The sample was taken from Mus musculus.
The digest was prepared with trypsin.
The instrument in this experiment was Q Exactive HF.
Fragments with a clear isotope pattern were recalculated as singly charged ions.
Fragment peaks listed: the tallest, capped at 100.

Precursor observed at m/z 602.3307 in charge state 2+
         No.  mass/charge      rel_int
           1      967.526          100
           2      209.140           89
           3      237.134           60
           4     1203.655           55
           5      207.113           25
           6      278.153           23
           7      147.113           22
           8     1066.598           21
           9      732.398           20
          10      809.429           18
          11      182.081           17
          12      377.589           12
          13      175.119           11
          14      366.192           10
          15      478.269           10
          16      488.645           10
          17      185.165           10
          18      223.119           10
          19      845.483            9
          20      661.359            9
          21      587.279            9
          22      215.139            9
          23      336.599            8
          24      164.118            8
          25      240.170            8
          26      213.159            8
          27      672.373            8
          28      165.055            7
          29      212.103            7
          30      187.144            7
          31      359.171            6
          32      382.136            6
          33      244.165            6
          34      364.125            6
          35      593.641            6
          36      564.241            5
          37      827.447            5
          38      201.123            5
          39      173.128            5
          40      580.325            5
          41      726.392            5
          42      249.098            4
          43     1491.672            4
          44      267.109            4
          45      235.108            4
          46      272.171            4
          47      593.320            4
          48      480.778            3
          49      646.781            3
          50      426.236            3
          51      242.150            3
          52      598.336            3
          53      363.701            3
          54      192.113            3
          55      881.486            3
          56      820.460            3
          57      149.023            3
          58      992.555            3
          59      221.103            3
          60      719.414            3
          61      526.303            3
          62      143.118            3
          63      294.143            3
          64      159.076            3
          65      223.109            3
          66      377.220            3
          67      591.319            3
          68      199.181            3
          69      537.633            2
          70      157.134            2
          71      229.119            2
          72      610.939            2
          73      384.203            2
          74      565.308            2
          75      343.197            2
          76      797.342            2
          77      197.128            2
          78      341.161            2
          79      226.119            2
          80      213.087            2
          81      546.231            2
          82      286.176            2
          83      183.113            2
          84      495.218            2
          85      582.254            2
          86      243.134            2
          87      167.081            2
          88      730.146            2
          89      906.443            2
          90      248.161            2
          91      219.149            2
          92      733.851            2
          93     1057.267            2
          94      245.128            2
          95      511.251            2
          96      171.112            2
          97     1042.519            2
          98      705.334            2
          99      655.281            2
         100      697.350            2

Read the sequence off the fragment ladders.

For precursor m/z 602.3307 and charge 2+: neutral mass 1202.647 Da.

y series, C-terminal end first, starting from the mass of water plus a proton (19.018):
y1 147.113: +128.095 = K
y2 278.153: +131.040 = M
y3 377.220: +99.067 = V
y4 478.269: +101.049 = T
y6 719.414: +241.145 = maybe L/I + Q; order not shown
y7 820.460: +101.046 = T
y8 967.526: +147.066 = F
y9 1066.598: +99.072 = V
Subtract the last y ion from the whole peptide (MH+): 137.06 = H

b series, N-terminal residue first, counted from a proton (1.007):
b2 237.134: +236.127 = maybe H + V; order not shown
b3 384.203: +147.069 = F
b5 598.336: +214.133 = maybe L/I + T; order not shown
b6 726.392: +128.056 = Q
b7 827.447: +101.055 = T
Delta (MH+ - H2O - last b): 358.20 = unidentified residues

The complement of y 719.414 lies 113.09 from b 598.336: L/I

Calculated mass 1202.648 Da; matched peptide HVFTLQTVMK. These steps cannot tell L from I.

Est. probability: 0.99
Interpreted peaks: y1 (147.113), int. TV-CO (173.128), int. TV-H2O (183.113), int. TL-CO (187.144), int. TL-H2O (197.128), int. TV (201.123), a2 (209.140), int. TL (215.139), b2 (237.134), int. LQ (242.150), y2 (278.153), int. TLQ (343.197), b6²⁺ (363.701), b3-H2O (366.192), y3 (377.220), b3 (384.203), y4 (478.269), b5-H2O (580.325), parent-H2O²⁺ (593.320), b5 (598.336), y6 (719.414), b6 (726.392), b7-H2O (809.429), y7 (820.460), b7 (827.447), y8 (967.526), y9 (1066.598), parent (1203.655)